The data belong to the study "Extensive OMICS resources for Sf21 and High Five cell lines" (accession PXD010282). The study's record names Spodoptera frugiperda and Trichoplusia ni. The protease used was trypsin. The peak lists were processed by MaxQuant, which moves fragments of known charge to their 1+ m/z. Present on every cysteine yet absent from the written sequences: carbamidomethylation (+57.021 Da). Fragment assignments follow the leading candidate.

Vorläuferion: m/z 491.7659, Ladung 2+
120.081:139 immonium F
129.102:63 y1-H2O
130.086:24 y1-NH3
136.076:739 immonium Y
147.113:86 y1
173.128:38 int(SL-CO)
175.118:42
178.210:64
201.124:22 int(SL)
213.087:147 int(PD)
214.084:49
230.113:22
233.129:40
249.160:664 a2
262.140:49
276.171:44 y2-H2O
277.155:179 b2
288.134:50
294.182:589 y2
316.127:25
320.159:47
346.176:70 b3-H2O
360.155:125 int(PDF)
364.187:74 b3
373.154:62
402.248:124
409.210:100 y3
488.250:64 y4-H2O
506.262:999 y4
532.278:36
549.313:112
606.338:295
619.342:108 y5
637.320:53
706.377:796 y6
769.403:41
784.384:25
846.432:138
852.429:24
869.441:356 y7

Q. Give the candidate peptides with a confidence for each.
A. LYSLPDFK (0.99)

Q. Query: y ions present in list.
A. y1, y2, y3, y4, y5, y6 and y7.